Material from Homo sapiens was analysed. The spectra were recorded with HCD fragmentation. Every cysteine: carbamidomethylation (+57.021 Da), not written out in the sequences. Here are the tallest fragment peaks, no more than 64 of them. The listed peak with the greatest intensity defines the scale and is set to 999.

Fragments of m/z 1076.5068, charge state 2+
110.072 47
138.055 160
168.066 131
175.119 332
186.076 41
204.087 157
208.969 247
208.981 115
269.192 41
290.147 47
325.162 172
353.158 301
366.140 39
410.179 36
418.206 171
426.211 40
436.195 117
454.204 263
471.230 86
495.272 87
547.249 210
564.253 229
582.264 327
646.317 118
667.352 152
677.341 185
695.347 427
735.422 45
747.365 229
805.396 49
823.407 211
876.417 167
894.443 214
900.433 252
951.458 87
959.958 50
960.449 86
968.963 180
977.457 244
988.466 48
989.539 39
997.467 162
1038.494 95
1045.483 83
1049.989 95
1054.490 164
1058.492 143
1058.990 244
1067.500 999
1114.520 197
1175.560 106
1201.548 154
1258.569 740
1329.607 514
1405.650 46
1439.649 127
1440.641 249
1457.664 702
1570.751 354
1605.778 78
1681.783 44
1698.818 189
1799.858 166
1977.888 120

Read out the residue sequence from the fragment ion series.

The precursor at m/z 1076.5068 with charge 2+ has a neutral mass of 2150.999 Da.

Starting from water plus a proton (19.018), the y series reads from the C-terminus:
y1 175.119: +156.101 = R
y2 290.147: +115.028 = D
y3 418.206: +128.059 = Q
y4 547.249: +129.043 = E
y5 646.317: +99.068 = V
y6 747.365: +101.048 = T
y7 876.417: +129.052 = E
y8 977.457: +101.040 = T
y9 1114.520: +137.063 = H
y10 1201.548: +87.028 = S
y11 1258.569: +57.021 = G
y12 1329.607: +71.038 = A
y13 1457.664: +128.057 = Q
y14 1570.751: +113.087 = L/I
y15 1698.818: +128.067 = Q
y16 1799.858: +101.040 = T
From the last y ion up to MH+: 352.15 = a gap of unknown composition

Stepping through the b ions from the N-terminus, beginning from a proton (1.007):
b(n) 353.158: +352.151 = a gap of unknown composition
b(n) 454.204: +101.046 = T
b(n) 582.264: +128.060 = Q
b(n) 695.347: +113.083 = L/I
b(n) 823.407: +128.060 = Q
b(n) 894.443: +71.036 = A
b(n) 951.458: +57.015 = G
b(n) 1038.494: +87.036 = S
b(n) 1175.560: +137.066 = H
b(n) 1405.650: +230.090 = tentatively E + T, or M + V, order unknown
b(n) 1605.778: +200.128 = tentatively L/I + S, or T + V, order unknown
b(n) 1977.888: +372.110 = a gap of unknown composition
MH+ less water exceeds the last b ion by 156.11, corresponding to R

So far the sequence reads <gap 352.151>TQLQAGSHTETVEQDR, with masses in place of the unread parts. Read L as L or I.

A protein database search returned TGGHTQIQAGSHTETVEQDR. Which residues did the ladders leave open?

352.151 Da is TGGH, whose residues add up to 352.150.
The whole peptide comes to 2150.994 Da, against 2150.999 measured.

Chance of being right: 0.99
Explained peaks: Imm-H (110.072), y1 (175.119), y2 (290.147), a4 (325.162), b4 (353.158), y3 (418.206), a5 (426.211), b5-H2O (436.195), b5 (454.204), y4 (547.249), b6-H2O (564.253), b6 (582.264), y5 (646.317), a7 (667.352), b7-H2O (677.341), b7 (695.347), y6 (747.365), b8-H2O (805.396), b8 (823.407), y7 (876.417), b9 (894.443), y16^2+ (900.433), b10 (951.458), y17-H2O^2+ (959.958), y17-NH3^2+ (960.449), y17^2+ (968.963), y8 (977.457), y18-H2O^2+ (988.466), y18^2+ (997.467), b11 (1038.494), p-H2O^2+ (1067.500), y9 (1114.520), b12 (1175.560), y10 (1201.548), y11 (1258.569), y12 (1329.607), b14 (1405.650), y13-H2O (1439.649), y13-NH3 (1440.641), y13 (1457.664), y14 (1570.751), b16 (1605.778), y15-NH3 (1681.783), y15 (1698.818), y16 (1799.858), b19 (1977.888)